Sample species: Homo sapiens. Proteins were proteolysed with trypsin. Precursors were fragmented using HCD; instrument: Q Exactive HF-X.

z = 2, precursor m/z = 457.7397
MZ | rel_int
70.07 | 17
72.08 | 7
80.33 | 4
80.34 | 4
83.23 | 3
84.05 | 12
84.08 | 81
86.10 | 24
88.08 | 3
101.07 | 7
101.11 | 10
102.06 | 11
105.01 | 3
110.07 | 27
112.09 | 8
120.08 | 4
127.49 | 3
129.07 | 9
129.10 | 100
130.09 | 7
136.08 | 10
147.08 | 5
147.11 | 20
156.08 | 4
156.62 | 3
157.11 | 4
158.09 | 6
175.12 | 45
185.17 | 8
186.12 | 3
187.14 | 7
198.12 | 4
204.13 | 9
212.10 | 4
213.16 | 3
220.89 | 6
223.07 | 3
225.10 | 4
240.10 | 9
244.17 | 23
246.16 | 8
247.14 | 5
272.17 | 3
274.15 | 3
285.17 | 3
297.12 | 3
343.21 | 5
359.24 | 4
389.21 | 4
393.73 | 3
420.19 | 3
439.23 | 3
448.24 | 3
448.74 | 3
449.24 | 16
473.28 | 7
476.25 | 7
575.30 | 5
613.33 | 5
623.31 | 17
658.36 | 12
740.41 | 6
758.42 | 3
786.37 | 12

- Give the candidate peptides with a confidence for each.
  1. KYFSGQGK	high

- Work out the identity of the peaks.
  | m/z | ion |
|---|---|
| 84.05 | imm Q-NH3 |
| 84.08 | imm K-NH3 |
| 101.07 | imm Q |
| 101.11 | a1 |
| 120.08 | imm F |
| 129.10 | y1-H2O |
| 130.09 | y1-NH3 |
| 136.08 | imm Y |
| 147.11 | y1 |
| 186.12 | y2-H2O |
| 204.13 | y2 |
| 274.15 | b2-H2O |
| 389.21 | y4 |
| 439.23 | b3 |
| 448.74 | parent-H2O 2+ |
| 476.25 | y5 |
| 623.31 | y6 |
| 786.37 | y7 |

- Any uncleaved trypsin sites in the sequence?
  Yes; the enzyme missed 1, after K1.

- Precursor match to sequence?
  Calculated m/z 457.7402 implies an error of -1.0 ppm.

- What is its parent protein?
  M-phase inducer phosphatase 3 (CDC25C, P30307), residues 244 to 251.

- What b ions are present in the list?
  b3.